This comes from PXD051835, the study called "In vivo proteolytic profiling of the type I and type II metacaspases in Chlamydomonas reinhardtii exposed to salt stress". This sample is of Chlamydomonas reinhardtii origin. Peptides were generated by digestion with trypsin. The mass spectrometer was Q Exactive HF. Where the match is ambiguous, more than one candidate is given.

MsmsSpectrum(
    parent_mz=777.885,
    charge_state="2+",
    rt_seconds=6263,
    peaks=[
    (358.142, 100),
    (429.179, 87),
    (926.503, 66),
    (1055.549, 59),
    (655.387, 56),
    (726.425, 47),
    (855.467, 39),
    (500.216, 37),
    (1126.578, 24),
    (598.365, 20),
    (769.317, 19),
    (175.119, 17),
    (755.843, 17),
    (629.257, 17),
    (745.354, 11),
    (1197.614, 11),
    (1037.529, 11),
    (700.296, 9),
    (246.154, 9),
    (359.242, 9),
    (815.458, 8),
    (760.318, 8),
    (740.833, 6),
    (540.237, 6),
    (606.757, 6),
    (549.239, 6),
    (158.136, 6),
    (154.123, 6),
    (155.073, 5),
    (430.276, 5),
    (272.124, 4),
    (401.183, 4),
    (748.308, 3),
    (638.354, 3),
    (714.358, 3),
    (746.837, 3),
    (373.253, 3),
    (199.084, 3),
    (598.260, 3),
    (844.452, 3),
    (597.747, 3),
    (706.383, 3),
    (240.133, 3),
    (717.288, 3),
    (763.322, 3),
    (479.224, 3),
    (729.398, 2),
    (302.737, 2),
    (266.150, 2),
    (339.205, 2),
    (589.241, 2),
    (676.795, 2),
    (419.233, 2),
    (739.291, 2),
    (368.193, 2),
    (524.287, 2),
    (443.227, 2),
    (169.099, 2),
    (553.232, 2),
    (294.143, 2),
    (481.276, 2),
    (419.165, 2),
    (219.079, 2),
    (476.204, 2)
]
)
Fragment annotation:
358.142 → b3
429.179 → b4
926.503 → y10
1055.549 → y11
655.387 → y7
726.425 → y8
855.467 → y9
500.216 → b5
1126.578 → y12
598.365 → y6
175.119 → y1
629.257 → b6
1197.614 → y13
1037.529 → y11-H2O
700.296 → b7
246.154 → y2
359.242 → y3
430.276 → y4
272.124 → internal AAE
401.183 → a4
240.133 → internal PAA
419.233 → y9-H2O^2+
169.099 → internal PA
294.143 → b3-CH4SO
219.079 → internal M(ox)A
Proposed sequence: (pyro)-QVM(ox)AAEAEAGPAALAR
ID confidence: confident
Mods: cyclisation to pyroglutamate on the N-terminus and oxidation on M3; Calculated mass: 1553.7508 Da; Matched intensity: 79%; Bond coverage: 12 of 15; Protein's organism: Chlamydomonas reinhardtii; Observed mass: 1553.755 Da